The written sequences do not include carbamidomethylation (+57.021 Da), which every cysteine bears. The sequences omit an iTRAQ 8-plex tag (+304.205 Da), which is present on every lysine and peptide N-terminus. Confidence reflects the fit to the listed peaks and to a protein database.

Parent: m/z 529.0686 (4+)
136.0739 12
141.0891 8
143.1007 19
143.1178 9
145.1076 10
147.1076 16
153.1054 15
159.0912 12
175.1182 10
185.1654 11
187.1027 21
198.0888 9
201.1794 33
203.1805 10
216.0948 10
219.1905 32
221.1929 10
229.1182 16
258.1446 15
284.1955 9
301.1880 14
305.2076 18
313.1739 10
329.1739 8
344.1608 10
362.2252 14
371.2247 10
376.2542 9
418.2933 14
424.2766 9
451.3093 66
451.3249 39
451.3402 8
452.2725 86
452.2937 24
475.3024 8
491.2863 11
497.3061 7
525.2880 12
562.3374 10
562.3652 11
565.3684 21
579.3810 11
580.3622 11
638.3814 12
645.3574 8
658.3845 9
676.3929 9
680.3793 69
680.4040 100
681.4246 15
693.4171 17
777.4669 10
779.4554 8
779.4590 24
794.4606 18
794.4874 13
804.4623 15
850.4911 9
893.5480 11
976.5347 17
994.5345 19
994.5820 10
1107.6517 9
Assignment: FLDVASGIIVTNQK
P(correct): 0.99
PTMs: only the fixed ones
Chemical formula: C82[13C]14H161N23[15N]2O27
Theoretical neutral mass: 2112.2404 Da
Precursor error: +2.3 ppm
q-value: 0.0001
From protein: 3'(2'),5'-bisphosphate nucleotidase (Ahy_B03g062042, A0A444ZSZ3)
Protein positions: 401-414
Taxon: Arachis hypogaea
Neutral mass: 2112.245 Da
Stretches of unproven order: S6-G7
Fragment ions: 680.4040 -> b3, 452.2725 -> b1, 451.3249 -> y1, 779.4590 -> b4, 565.3684 -> b2, 994.5345 -> b7, 794.4606 -> y4, 976.5347 -> b7-H2O, 693.4171 -> y3, 258.1446 -> int(VAS), 579.3810 -> y2, 893.5480 -> y5, 580.3622 -> y8-NH3^2, 850.4911 -> b5, 284.1955 -> int(GII), 1107.6517 -> b8, 676.3929 -> y3-NH3

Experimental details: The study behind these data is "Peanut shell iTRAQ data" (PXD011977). The sample comes from Arachis hypogaea. Conditions of this sample: run type: fraction series; material: shell; extract: high-pH reversed-phase peptide fraction; itraq channels: mixed treatment conditions. The digesting enzyme was trypsin. Instrument of acquisition: TripleTOF 5600.